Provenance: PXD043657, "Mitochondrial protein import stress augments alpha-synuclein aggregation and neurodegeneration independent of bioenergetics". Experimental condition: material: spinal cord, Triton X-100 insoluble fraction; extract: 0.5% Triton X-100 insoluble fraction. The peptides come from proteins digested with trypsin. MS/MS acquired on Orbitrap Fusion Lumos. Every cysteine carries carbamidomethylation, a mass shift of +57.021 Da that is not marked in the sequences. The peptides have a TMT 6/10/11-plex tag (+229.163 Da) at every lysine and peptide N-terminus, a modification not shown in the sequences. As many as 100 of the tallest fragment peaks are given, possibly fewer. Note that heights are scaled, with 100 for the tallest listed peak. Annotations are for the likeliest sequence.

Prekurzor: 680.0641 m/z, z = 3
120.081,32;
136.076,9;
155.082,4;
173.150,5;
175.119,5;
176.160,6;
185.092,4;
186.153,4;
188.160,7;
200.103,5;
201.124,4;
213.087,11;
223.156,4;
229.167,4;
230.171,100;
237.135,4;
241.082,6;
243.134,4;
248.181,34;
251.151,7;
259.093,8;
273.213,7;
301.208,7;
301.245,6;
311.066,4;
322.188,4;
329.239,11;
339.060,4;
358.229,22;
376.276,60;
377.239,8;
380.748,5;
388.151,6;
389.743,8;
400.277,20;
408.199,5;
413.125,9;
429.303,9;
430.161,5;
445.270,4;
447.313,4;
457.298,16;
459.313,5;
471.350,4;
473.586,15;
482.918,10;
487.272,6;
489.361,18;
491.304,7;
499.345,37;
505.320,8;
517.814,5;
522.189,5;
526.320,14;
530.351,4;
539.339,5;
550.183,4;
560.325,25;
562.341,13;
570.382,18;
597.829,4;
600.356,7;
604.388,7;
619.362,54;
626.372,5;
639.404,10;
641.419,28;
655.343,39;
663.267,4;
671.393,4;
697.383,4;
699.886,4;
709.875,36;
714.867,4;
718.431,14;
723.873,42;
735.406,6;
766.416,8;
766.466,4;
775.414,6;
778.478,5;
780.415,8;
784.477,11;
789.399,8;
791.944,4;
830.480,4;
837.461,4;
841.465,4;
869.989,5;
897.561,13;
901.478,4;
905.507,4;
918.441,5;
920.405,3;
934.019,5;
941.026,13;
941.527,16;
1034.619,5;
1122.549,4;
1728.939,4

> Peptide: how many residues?
Its length is 14 residues.

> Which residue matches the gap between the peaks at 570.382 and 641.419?
Gap: 71.037 | Match: alanine (A) | Residue mass: 71.037

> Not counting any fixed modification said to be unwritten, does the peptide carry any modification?
The answer is no.

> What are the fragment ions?
y1 +K = 376.28, y2 +L = 489.36, y3 +D = 604.39, y4++ +R = 380.75, y5++ +E = 445.27, b1 +A = 301.21, b2 +G = 358.23, b3 +V = 457.30, b4 +L = 570.38, b5 +A = 641.42, b6 +H = 778.48, b6++ = 389.74, b12++ = 775.41, y2-H2O = 471.35, a1 = 273.21, a3 = 429.30, int. LAH = 322.19, tag ion = 230.17

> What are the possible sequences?
AGVLAHLEEERDLK
Reliability: near certain
Competing matches: n/a

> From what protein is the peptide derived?
Myosin-10 (Myh10, Q61879), residues 772 to 785; number of other genes with the same peptide: 1.